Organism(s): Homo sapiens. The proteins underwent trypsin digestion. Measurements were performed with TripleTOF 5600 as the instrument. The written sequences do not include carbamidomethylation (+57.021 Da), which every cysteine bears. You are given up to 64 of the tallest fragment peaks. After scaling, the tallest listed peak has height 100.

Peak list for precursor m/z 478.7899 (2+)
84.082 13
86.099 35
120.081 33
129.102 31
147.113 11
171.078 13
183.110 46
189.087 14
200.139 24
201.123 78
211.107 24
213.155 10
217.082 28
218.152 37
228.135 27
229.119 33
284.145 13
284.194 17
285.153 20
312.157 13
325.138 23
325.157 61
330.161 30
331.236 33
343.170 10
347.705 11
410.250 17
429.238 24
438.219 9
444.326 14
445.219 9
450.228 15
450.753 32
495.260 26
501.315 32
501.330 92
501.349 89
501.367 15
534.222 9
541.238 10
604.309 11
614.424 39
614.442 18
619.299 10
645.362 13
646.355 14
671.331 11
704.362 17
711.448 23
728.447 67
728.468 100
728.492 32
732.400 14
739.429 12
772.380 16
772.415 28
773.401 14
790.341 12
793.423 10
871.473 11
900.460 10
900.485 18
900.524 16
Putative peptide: EVNLGLLAK
Confidence: 0.99
Alternatives: none close
Chemical formula: C43H77N11O13; Calculated monoisotopic mass: 955.5702 Da; Precursor error: -5.2 ppm; Explained intensity: 43%; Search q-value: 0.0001; From protein: Protein mono-ADP-ribosyltransferase PARP4 (PARP4, Q9UKK3); Residues: 337-345; Organism: Homo sapiens; Residues whose order the peaks leave open: E1-V2
Peaks accounted for:
147.11 y1
218.15 y2
331.24 y3
444.33 y4
501.33 y5
614.42 y6
728.47 y7
229.12 b2
739.43 b7
129.10 y1-H2O
200.14 y2-H2O
711.45 y7-NH3
211.11 b2-H2O
325.16 b3-H2O
495.26 b5-H2O
201.12 a2
84.08 immonium K-NH3
86.10 immonium L/I